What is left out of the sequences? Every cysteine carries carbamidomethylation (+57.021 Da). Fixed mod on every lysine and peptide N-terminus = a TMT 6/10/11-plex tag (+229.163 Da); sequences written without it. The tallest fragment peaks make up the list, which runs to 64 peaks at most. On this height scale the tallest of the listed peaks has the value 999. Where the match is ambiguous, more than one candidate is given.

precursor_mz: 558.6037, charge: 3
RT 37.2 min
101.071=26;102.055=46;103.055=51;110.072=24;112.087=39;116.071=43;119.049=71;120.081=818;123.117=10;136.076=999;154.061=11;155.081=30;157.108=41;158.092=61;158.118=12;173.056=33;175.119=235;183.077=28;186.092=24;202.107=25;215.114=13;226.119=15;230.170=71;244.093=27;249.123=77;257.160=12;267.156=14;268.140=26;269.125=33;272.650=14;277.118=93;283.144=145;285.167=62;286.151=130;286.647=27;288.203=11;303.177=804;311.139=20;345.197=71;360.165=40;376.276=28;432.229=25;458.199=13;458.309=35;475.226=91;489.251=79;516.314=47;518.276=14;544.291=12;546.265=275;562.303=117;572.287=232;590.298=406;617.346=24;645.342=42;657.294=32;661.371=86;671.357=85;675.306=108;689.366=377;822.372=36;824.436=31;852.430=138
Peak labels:
- y_1 +R, 175.119
- y_2 +Q, 303.177
- y_4 +GD, 475.226
- y_5 +A, 546.265
- y_6 +E, 675.306
- y_7 +F, 822.372
- b_1 +D, 345.197
- b_2 +S, 432.229
- b_3 +G, 489.251
- b_4 +T, 590.298
- b_5 +V, 689.366
- b_6 +Y, 852.430
- y_1-H2O, 157.108
- y_1-NH3, 158.092
- y_2-H2O, 285.167
- y_2-NH3, 286.151
- y_4-NH3, 458.199
- y_6-H2O, 657.294
- b_4-H2O, 572.287
- b_5-H2O, 671.357
- a_4, 562.303
- a_5, 661.371
- a_6, 824.436
- int GD, 173.056
- int DQ, 244.093
- int FE-CO, 249.123
- int FE, 277.118
- int YF-CO, 283.144
- int YF, 311.139
- immonium Q, 101.071
- immonium E, 102.055
- immonium R-NH3, 112.087
- immonium F, 120.081
- immonium Y, 136.076
- intact tag, 230.170
Peptide: DSGTVYFEAGDQR (very strong)
PTMs: only the fixed ones
Monoisotopic mass: 1672.7896 Da
Error: -0.2 ppm
Explained intensity: 89%
Cleavages seen: 11 of 12
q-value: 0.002
Precursor neutral mass: 1672.789 Da

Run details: The specimen is from Mus musculus. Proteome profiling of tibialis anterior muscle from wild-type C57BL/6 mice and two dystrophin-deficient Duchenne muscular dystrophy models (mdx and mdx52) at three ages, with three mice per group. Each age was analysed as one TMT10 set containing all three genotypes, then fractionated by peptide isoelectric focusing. Recorded for this sample: strain: C57BL/6 background; material: tibialis anterior muscle; health: mixed: healthy and Duchenne muscular dystrophy models; time: 16 weeks of age; multiplexed genotypes: wild type, mdx, mdx52 (3 mice each); fraction: IEF fraction 08. Protein cleavage by trypsin. The fragmentation method was HCD, and the measurements were made on Q Exactive.